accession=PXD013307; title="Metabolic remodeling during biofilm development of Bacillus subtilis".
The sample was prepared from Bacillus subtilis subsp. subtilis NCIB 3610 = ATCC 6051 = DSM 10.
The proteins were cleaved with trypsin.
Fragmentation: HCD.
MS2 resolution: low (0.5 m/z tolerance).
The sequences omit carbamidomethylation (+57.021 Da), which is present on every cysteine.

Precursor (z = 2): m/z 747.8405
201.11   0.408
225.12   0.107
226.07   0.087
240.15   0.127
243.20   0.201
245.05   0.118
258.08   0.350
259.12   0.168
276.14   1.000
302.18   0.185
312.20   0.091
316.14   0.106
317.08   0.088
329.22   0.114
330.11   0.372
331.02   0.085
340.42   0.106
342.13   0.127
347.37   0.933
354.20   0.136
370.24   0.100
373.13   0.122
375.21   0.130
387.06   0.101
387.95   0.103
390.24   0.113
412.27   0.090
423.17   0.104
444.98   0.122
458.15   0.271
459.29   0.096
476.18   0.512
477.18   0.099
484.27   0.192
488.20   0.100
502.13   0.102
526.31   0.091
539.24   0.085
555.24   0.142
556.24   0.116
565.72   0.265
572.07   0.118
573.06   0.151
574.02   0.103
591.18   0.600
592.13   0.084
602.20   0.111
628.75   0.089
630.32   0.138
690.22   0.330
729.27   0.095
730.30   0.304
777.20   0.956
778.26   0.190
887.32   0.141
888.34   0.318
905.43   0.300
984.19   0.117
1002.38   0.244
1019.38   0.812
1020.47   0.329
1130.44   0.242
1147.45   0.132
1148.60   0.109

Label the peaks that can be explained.
b2 201.11, y2-H2O 258.08, y2 276.14, b3-H2O 330.11, b4-H2O or y4-H2O 458.15, y4 or b4 476.18, y5 591.18, y5 13C 592.13, y6 690.22, y7 777.20, y7 13C 778.26, b8-NH3 or y8-H2O 887.32, y8-NH3 888.34, y8 905.43, b9-NH3 or y9-NH3 1002.38, y9 1019.38, y9 13C 1020.47, b10-H2O or y10-NH3 1130.44, y10 1147.45, y10 13C 1148.60

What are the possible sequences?
1. EAFQNQSVDEAEK [99%]

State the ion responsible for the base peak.
Identity of m/z 276.14: y2 - the last 2 residues (EK), charge 1+.

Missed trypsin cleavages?
No.